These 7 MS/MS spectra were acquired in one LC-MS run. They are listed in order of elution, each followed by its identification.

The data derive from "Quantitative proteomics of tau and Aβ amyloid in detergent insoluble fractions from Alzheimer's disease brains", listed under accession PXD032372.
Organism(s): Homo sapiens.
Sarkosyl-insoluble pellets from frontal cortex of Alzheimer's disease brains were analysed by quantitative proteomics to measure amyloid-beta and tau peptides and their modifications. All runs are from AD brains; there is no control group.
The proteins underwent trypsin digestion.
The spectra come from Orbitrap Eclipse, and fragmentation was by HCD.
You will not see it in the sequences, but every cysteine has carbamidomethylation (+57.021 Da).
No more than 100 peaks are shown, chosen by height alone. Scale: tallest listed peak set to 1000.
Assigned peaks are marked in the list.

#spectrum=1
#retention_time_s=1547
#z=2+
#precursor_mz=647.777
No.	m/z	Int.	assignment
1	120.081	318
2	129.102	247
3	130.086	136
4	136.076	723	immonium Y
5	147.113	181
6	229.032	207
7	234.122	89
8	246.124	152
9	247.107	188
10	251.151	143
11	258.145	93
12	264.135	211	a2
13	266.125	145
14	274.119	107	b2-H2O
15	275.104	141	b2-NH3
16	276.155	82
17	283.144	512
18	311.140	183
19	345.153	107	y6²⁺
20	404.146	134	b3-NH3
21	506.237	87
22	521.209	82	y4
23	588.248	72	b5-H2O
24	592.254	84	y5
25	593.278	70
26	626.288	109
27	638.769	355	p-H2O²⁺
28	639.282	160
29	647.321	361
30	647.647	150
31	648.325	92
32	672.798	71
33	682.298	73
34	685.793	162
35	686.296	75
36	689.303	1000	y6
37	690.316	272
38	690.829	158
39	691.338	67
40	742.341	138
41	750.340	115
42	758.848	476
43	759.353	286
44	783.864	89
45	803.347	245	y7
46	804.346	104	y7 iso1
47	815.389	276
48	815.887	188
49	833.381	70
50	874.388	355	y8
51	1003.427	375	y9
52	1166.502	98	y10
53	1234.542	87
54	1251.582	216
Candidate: QYEANPACEGR
Reliability: 99%

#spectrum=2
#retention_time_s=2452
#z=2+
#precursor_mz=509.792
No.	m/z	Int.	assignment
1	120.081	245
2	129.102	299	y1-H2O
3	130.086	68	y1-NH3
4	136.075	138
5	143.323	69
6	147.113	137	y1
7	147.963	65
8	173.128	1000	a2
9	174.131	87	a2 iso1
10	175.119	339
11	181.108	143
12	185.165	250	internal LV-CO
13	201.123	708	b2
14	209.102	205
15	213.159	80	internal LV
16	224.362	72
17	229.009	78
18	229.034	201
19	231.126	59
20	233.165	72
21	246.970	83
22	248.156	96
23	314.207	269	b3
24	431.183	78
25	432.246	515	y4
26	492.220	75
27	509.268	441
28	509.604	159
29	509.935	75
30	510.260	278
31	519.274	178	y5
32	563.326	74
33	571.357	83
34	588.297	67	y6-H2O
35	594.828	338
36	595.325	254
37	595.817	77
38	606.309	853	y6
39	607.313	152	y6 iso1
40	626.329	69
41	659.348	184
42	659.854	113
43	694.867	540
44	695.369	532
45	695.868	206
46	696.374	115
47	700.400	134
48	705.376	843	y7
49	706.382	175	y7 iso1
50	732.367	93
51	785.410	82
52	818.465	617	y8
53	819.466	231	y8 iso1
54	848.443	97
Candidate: SLLVSSPSTK
Reliability: 99%

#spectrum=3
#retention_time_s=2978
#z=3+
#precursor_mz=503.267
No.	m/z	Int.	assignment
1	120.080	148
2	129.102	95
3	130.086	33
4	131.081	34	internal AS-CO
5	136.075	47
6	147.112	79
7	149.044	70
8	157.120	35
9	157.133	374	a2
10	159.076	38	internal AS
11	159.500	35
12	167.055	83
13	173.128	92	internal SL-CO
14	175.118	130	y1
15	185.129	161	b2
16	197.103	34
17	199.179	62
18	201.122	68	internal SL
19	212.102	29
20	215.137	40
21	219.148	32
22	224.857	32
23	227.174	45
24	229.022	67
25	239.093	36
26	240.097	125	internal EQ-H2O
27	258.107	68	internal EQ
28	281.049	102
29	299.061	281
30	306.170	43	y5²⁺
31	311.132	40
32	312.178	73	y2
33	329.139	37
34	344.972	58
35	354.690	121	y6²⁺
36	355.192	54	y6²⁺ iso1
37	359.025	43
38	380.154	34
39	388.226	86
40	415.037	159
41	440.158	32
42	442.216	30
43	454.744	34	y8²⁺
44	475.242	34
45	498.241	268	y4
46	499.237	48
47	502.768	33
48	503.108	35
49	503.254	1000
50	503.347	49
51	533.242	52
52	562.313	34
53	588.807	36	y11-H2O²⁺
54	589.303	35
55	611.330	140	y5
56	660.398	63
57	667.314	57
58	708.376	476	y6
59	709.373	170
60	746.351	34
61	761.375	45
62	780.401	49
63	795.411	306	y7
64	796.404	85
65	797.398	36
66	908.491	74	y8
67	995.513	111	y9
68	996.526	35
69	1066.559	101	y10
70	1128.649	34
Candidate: ALEQASLSPLGEHR
Reliability: 99%

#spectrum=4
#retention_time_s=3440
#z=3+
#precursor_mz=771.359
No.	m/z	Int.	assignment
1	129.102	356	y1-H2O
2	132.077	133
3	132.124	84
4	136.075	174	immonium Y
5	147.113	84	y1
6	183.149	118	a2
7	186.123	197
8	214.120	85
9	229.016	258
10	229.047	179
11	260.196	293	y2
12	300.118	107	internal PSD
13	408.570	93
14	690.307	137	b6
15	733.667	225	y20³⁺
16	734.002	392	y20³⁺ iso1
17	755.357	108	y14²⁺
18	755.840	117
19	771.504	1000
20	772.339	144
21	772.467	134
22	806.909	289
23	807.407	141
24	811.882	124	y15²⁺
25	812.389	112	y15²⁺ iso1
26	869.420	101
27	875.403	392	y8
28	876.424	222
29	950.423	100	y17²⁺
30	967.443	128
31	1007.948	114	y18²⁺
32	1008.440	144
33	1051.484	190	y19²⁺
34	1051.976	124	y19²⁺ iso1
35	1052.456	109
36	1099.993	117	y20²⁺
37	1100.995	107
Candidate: IPSDYNLGNYGDKPSDNSDLK
Reliability: 90%

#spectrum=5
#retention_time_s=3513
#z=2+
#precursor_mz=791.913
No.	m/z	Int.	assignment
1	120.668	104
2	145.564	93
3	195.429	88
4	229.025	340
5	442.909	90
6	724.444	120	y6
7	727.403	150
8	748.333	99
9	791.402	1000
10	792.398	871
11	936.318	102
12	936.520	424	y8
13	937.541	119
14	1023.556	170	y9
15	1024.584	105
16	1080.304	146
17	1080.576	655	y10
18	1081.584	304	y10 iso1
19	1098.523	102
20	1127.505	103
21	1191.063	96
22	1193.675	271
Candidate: SSSQLGSPDVSHLIR
Reliability: 90%

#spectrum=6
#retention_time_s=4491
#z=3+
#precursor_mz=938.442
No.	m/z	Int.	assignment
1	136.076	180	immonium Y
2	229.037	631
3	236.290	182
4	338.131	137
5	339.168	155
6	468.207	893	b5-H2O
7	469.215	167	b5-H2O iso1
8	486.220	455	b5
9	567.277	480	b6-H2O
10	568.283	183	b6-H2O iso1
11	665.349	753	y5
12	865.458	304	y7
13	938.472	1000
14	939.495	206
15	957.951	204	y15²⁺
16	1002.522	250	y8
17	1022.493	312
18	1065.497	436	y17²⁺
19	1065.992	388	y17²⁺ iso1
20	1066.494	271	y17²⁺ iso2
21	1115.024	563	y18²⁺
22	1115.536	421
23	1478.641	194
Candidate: (pyro)-QSSVTVVSQYDNLEDYHSLPQHQR
Reliability: 90%

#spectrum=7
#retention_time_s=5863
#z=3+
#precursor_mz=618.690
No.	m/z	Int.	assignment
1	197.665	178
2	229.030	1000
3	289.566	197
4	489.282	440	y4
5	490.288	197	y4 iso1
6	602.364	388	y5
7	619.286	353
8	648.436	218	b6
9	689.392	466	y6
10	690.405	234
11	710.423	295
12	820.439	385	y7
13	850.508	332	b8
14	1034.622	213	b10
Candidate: KPIPLVSDLAMSLVQSR
Reliability: 90%